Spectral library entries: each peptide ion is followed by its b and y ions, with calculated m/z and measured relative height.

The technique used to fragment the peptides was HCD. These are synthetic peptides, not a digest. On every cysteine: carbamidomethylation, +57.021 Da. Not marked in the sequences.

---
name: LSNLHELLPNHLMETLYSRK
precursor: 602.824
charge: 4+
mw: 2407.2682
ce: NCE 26
mass_to_charge: [147.1128,201.1234,277.1583,315.1663,333.7003,384.2242,390.2459,426.5605,428.2504,460.7636,461.2578,496.9258,514.2657,553.3093,565.3093,570.8077,581.6346,634.8409,639.3372,661.0156,691.3830,694.3519,696.3586,698.7103,736.7247,744.8850,765.7354,767.4410,801.4271,807.4359,821.4245,857.9691,871.9484,896.4836,920.5200,922.4904,928.4904,1027.5240]
RelativeIntensity: [12,18,23,10,8,7,18,8,7,7,7,38,13,82,13,15,7,15,18,25,14,21,17,11,37,81,100,8,12,36,20,13,29,11,26,14,6,17]
assignment: ["y1","b2","y4^2","b3","y5^2","y6^2","y3","y10^3","b4","b8^2","b12^3","y12^3","y8^2","y4","b5","y9^2","b15^3","b11^2","y10^2","y16^3","b12^2","b6","y11^2","y17^3","y18^3","y12^2","y19^3","y6","y13^2","b7","b14^2","y14^2","b15^2","y7","b8","y15^2","b16^2","y8"]

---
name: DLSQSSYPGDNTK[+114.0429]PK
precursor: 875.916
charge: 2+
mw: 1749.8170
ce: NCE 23
mass_to_charge: [229.1183,244.1656,444.2089,531.2409,618.2729,654.3149,701.3940,718.3442,761.8602,781.3363,818.4023,873.4424,970.4952,1050.4375,1133.5586,1220.5906,1307.6227,1507.6659]
RelativeIntensity: [4,15,3,6,5,2,5,6,16,15,3,3,100,2,17,15,16,7]
assignment: ["b2","y2","b4","b5","b6","y11^2","y5","y12^2","y13^2","b7","y14^2","y7","y8","b10","y9","y10","y11","b13"]

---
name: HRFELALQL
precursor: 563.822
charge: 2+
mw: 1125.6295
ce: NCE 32
mass_to_charge: [132.1019,260.1605,285.6428,294.1673,342.1848,373.2445,377.7034,434.2454,498.2747,570.2783,683.3624,754.3995,867.4835,995.5421]
RelativeIntensity: [8,12,4,4,18,2,55,22,12,11,23,100,69,9]
assignment: ["y1","y2","b4^2","b2","b5^2","y3","b6^2","b7^2","b8^2","b4","b5","b6","b7","b8"]

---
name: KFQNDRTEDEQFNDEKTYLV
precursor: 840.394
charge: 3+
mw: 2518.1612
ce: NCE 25
mass_to_charge: [231.1703,567.7623,632.2836,696.3129,769.8472,826.8686,884.3821,948.9034,1012.9509,1063.4747,1122.5062,1145.0063,1196.0404]
RelativeIntensity: [50,75,25,75,50,50,100,75,75,50,25,50,50]
assignment: ["y2","b9^2","b10^2","b11^2","b12^2","b13^2","b14^2","b15^2","b16^2","b17^2","y18^2","b18^2","y19^2"]

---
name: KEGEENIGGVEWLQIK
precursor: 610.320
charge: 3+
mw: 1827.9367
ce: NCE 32
mass_to_charge: [147.1128,258.1448,260.1969,344.1508,388.2554,429.2036,444.2089,501.3395,573.2515,687.2944,687.4188,800.3785,816.4614,857.4000,914.4214,972.5513,1013.4898,1029.5728,1142.5323]
RelativeIntensity: [56,17,48,7,45,7,8,37,12,100,60,27,69,13,68,23,17,47,18]
assignment: ["y1","b2","y2","b6^2","y3","b8^2","b4","y4","b5","b6","y5","b7","y6","b8","b9","y8","b10","y9","b11"]

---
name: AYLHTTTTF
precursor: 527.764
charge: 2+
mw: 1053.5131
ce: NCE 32
mass_to_charge: [166.0863,235.1077,267.1339,348.1918,485.2507,586.2984,687.3461,707.3359,788.3937,820.4199,889.4414]
RelativeIntensity: [100,11,31,1,18,18,9,2,9,4,5]
assignment: ["y1","b2","y2","b3","b4","b5","b6","y6","b7","y7","b8"]

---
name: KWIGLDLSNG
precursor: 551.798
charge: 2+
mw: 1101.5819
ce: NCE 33
mass_to_charge: [190.0822,277.1143,315.1815,357.2027,390.1983,413.7447,428.2656,457.2607,485.2871,505.2253,514.2822,598.3712,675.3308,713.3981,788.4149,826.4822,913.5142]
RelativeIntensity: [75,33,18,16,3,2,51,8,12,3,1,46,2,100,2,37,20]
assignment: ["y2","y3","b2","b6^2","y4","b7^2","b3","b8^2","b4","y5","b9^2","b5","y7","b6","y8","b7","b8"]

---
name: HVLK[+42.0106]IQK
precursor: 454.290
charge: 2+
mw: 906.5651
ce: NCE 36
mass_to_charge: [147.1128,237.1346,260.6657,275.1714,350.2187,388.2554,520.3242,558.3610,633.4083,671.4450,761.4669,770.5134]
RelativeIntensity: [26,100,18,20,27,25,88,14,25,36,2,18]
assignment: ["y1","b2","b4^2","y2","b3","y3","b4","y4","b5","y5","b6","y6"]

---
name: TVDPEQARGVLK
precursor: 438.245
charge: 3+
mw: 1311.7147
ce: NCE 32
mass_to_charge: [147.1128,201.1234,260.1969,316.1503,386.2454,416.2867,450.7667,499.2931,556.8066,572.3879,606.3408,643.4250,771.4835,900.5261,997.5789]
RelativeIntensity: [18,18,9,4,3,2,5,100,27,2,2,7,13,10,2]
assignment: ["y1","b2","y2","b3","y7^2","y4","y8^2","y9^2","y10^2","y5","y11^2","y6","y7","y8","y9"]

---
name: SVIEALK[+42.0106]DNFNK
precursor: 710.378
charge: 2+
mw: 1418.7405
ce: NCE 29
mass_to_charge: [147.1128,187.1077,261.1557,300.1918,404.2034,408.2242,429.2344,460.7455,496.2640,500.2715,522.2671,560.7853,613.3555,617.3273,637.2940,783.4611,807.3995,898.4880,920.4836,991.5208,1120.5634,1159.5994,1233.6473]
RelativeIntensity: [8,65,16,29,3,9,18,6,11,21,21,4,7,15,45,3,74,1,66,100,81,3,38]
assignment: ["y1","b2","y2","b3","y6^2","y3","b4","y7^2","y8^2","b5","y4","y9^2","b6","y10^2","y5","b7","y6","b8","y7","y8","y9","b10","y10"]

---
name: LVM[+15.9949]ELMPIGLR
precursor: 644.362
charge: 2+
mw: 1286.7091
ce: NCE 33
mass_to_charge: [175.1190,213.1598,278.1843,288.2030,345.2245,360.1952,458.3085,489.2378,555.3613,587.8198,602.3218,686.4018,733.3623,799.4858,928.5284,1075.5638,1174.6323]
RelativeIntensity: [21,30,2,2,9,16,2,18,100,2,5,69,2,38,44,26,2]
assignment: ["y1","b2","y5^2","y2","y3","b3","y4","b4","y5","y10^2","b5","y6","b6","y7","y8","y9","y10"]

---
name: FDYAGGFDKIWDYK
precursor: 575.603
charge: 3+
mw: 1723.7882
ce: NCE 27
mass_to_charge: [147.1128,263.1026,310.1761,425.2031,426.1660,497.2031,557.7820,586.2928,611.2824,614.8035,650.3220,708.3170,724.3665,731.8537,789.3672,852.4614,967.4883,1114.5568,1171.5782,1228.5997,1299.6368]
RelativeIntensity: [12,49,66,7,11,2,2,5,10,47,58,1,6,100,59,6,5,3,2,6,2]
assignment: ["y1","b2","y2","y3","b3","b4","y8^2","y9^2","y4","y10^2","y11^2","b12^2","y5","y12^2","y13^2","y6","y7","y8","y9","y10","y11"]

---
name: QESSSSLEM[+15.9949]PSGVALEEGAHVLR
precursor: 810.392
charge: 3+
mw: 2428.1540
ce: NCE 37
mass_to_charge: [175.1190,258.1085,288.2030,345.1405,387.2714,512.2827,524.3303,595.3674,652.3889,717.8886,781.4315,848.3632,910.4741,1023.5582,1094.5953,1193.6637,1250.6852,1337.7172,1434.7699]
RelativeIntensity: [35,27,20,10,11,4,17,5,53,21,51,4,81,58,100,14,32,19,69]
assignment: ["y1","b2","y2","b3","y3","y9^2","y4","y5","y6","y14^2","y7","b8","y8","y9","y10","y11","y12","y13","y14"]